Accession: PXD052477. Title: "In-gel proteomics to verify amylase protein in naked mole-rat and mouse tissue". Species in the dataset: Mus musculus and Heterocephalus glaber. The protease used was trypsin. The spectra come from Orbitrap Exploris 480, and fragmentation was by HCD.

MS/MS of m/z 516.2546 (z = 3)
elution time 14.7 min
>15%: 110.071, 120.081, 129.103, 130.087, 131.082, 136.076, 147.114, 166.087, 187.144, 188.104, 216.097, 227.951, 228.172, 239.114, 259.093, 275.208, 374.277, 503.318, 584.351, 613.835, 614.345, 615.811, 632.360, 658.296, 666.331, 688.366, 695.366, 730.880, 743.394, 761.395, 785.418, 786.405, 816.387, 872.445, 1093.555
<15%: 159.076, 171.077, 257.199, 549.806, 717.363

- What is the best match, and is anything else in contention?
  NTTHGFQEEEVKK (confidence 0.99)

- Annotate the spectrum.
  110.071,imm H
120.081,imm F
129.103,y1-H2O
130.087,y1-NH3
147.114,y1
188.104,a2
216.097,b2
257.199,y2-H2O
275.208,y2
374.277,y3
503.318,y4
614.345,y5-H2O
615.811,y10++
632.360,y5
658.296,b6
666.331,y11++
743.394,y6-H2O
761.395,y6
872.445,y7-NH3
1093.555,y9

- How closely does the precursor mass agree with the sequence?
  Since the calculated m/z is 516.2547, the error works out to -0.2 ppm.

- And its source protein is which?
  Ethylmalonyl-CoA decarboxylase (GW7_05231, G5C4S3, Heterocephalus glaber), residues 32 to 44; it is shared, with other genes numbering 1.

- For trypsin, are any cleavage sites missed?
  1 left uncut: after K12.